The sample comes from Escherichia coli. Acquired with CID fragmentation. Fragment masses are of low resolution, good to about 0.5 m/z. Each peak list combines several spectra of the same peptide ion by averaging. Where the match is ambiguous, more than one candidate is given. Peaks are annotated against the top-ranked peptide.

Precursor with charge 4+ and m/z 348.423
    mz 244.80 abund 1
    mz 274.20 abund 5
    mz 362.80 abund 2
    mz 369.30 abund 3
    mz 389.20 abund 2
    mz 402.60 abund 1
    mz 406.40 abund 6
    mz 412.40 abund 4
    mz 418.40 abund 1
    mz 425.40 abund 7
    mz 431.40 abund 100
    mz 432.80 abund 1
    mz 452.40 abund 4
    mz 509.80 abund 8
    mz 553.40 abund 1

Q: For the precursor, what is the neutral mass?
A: That works out to 1389.663 Da: (m/z − 1.00728) × 4.

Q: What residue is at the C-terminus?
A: It is arginine (R).

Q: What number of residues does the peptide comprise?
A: Number of residues: 12.

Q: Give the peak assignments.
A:
- y2, 274.20
- y3, 389.20
- y9+++, 369.30
- y10+++, 412.40
- y11+++, 431.40
- b8++, 452.40

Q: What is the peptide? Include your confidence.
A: VGEDHEVHVDVR
Reliability: 0.99
Alternative assignments: -

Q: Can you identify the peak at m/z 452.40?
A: m/z 452.40 is identified as b8++, representing the first 8 residues (VGEDHEVH), charge 2+.

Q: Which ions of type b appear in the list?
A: b8.

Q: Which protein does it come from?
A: HTH-type transcriptional regulatory protein TyrR (tyrR, P07604), residues 323 to 334.